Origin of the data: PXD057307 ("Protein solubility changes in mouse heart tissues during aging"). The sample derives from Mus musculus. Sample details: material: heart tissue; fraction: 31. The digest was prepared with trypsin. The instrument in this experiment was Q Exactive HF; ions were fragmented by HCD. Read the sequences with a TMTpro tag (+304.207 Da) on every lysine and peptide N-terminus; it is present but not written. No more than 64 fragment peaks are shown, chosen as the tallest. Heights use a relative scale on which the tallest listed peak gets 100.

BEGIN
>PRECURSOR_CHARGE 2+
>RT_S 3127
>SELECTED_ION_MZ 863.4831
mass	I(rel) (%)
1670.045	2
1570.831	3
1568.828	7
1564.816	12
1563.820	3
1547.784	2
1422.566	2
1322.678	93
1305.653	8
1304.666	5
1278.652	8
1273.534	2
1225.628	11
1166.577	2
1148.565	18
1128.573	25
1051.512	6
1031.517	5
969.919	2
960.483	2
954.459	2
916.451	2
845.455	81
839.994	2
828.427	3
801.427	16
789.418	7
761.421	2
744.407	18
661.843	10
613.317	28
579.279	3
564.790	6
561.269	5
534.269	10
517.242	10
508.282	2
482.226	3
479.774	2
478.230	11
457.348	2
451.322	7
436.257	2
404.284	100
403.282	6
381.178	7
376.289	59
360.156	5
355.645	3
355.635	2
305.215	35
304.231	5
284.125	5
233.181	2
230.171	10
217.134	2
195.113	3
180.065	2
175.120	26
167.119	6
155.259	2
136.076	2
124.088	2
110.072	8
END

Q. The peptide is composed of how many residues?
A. The peptide has 13 residues.

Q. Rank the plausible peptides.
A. VPPPADTPLPFDR
Conf.: 99%

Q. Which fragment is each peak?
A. 175.12 is y(1)+, 534.27 is y(4)+, 744.41 is y(6)+, 845.46 is y(7)+, 960.48 is y(8)+, 1031.52 is y(9)+, 1128.57 is y(10)+, 564.79 is y(10)++, 1225.63 is y(11)+, 613.32 is y(11)++, 1322.68 is y(12)+, 661.84 is y(12)++, 404.28 is b(1)+, 517.24 is y(4)-NH3+, 828.43 is y(7)-NH3+, 1304.67 is y(12)-H2O+, 1305.65 is y(12)-NH3+, 376.29 is a(1)+, 167.12 is int PP-CO, 195.11 is int PP, 284.13 is int PAD, 360.16 is int PFD, 381.18 is int PPAD, 478.23 is int PPPAD, 482.23 is int PPADT, 579.28 is int PPPADT, 305.22 is whole tag

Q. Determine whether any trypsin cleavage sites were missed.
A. None.

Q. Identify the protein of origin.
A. Complement C1q tumor necrosis factor-related protein 5 (C1qtnf5, Q8K479), residues 115 to 127.

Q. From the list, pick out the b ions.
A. b1.

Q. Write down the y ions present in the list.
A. y1, y4, y6, y7, y8, y9, y10, y11 and y12.